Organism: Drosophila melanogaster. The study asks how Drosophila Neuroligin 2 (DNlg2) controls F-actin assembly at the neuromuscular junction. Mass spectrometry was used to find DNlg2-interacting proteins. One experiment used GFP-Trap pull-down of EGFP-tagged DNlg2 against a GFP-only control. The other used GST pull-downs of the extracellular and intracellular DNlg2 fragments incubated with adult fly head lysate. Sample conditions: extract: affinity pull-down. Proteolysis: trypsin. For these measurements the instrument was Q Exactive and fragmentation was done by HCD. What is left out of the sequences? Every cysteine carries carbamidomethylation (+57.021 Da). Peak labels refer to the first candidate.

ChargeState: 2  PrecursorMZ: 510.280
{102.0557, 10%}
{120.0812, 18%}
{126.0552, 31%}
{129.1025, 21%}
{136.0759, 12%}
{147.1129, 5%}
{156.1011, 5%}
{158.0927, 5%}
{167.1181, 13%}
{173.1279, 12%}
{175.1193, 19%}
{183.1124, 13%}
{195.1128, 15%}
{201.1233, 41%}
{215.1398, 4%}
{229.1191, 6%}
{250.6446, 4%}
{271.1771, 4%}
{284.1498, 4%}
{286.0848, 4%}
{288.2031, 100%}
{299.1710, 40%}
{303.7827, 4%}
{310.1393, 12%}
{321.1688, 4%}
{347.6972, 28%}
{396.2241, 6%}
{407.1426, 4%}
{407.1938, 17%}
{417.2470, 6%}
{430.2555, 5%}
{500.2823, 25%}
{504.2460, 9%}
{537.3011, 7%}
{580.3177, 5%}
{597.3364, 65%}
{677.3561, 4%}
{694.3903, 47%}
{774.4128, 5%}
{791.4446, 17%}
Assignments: {"y1 +R": 175.12, "y2 +L": 288.20, "y4 +PD": 500.28, "y4++": 250.64, "y5 +P": 597.34, "y5++": 299.17, "y6 +P": 694.39, "y6++": 347.70, "y7 +P": 791.44, "y7++": 396.22, "b2 +EV": 229.12, "y1-NH3": 158.09, "y2-NH3": 271.18, "y6-NH3": 677.36, "y7-NH3": 774.41, "a1": 102.06, "a2": 201.12, "internal PP-CO": 167.12, "internal PP": 195.11, "internal PPD": 310.14, "internal PPPD": 407.19, "internal PPPPD": 504.25}
Top hit: EVPPPPDLR, 0.99
Modifications: none
Intensity explained: 75%
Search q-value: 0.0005
Observed mass: 1018.545 Da